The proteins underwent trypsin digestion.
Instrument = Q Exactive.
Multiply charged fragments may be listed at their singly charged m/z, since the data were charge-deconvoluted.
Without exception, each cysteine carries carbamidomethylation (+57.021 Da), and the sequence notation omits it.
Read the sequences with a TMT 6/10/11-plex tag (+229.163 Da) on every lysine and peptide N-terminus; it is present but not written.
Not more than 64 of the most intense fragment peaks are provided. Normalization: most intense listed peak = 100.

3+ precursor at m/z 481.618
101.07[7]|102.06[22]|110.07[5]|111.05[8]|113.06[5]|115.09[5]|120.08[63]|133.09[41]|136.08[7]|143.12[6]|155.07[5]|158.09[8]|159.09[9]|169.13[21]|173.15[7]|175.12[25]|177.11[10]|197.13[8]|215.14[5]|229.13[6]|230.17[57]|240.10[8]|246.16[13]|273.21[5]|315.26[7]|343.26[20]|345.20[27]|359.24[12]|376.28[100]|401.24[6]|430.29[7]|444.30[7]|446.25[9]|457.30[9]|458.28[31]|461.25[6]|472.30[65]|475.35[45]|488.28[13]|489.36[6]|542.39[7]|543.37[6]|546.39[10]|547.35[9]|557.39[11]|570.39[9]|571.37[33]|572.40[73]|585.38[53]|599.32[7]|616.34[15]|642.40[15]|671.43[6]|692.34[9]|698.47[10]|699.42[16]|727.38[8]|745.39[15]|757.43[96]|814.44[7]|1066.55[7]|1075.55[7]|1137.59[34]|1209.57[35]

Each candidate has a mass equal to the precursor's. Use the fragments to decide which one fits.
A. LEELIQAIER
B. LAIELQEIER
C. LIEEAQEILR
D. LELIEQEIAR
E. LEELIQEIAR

Answer: D
b and y ions matched: 5 for A, 2 for B, 3 for C, 10 for D and 7 for E.

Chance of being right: 99%
Annotated peaks: immonium Q = 101.07; immonium E = 102.06; y1-NH3 = 158.09; y1 = 175.12; y2-NH3 = 229.13; tag ion = 230.17; y2 = 246.16; a1 = 315.26; b1 = 343.26; y3 = 359.24; a2 = 444.30; b2 = 472.30; y4 = 488.28; a3 = 557.39; b3 = 585.38; y5-NH3 = 599.32; y5 = 616.34; b4 = 698.47; y6-H2O = 727.38; y6 = 745.39